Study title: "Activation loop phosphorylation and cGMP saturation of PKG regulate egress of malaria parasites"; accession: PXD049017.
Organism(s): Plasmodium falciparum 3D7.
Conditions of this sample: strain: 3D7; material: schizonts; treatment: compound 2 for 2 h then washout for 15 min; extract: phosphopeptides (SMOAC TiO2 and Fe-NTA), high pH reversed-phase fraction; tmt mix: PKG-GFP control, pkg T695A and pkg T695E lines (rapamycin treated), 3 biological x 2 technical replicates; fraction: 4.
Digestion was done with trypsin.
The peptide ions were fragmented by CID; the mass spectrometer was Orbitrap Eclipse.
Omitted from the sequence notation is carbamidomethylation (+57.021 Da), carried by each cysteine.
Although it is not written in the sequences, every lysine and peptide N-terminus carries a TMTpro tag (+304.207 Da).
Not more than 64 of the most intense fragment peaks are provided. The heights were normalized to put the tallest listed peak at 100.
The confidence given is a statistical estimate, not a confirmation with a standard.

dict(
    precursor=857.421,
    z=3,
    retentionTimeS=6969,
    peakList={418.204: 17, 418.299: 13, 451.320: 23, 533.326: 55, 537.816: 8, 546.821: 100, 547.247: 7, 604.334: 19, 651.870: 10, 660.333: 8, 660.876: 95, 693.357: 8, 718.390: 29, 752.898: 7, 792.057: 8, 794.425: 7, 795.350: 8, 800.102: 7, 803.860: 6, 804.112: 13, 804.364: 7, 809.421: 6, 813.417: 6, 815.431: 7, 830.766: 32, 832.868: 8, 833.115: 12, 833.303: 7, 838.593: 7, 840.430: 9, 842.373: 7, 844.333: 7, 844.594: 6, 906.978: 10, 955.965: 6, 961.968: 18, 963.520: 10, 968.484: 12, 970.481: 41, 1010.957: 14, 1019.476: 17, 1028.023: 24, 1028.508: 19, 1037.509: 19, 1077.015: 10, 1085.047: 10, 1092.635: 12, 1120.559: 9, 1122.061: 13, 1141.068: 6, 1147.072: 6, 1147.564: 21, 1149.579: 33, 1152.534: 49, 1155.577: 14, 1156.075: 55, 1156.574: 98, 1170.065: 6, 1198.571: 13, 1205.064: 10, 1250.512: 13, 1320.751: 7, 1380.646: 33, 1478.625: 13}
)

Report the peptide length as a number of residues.
Residue count: 15.

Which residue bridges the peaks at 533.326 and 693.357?
The gap equals 160.031 and corresponds to cysteine (C) with carbamidomethylation, which has a residue mass of 160.031.

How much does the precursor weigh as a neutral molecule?
From (m/z − 1.00728) × 3 we get 2569.241 Da.

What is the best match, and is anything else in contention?
IDCFQS(ph)DIDKLENER
How sure: firm

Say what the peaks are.
418.20	y3
418.30	b1
533.33	b2
537.82	y6-H2O²⁺
546.82	y6²⁺
547.25	y4
604.33	y7²⁺
651.87	y8-H2O²⁺
660.33	y5
660.88	y8²⁺
693.36	b3
718.39	y9²⁺
752.90	y10-H3PO4²⁺
840.43	b4
906.98	b10-H3PO4²⁺
955.97	b10²⁺
963.52	b11-H3PO4²⁺
968.48	b5
970.48	y13-H3PO4²⁺
1010.96	y13-NH3²⁺
1019.48	y13²⁺
1037.51	b6-H3PO4
1092.64	y6
1149.58	b14-H3PO4²⁺
1152.53	b7-H3PO4
1198.57	b14²⁺
1250.51	b7
1320.75	y8
1380.65	b9-H3PO4
1478.63	b9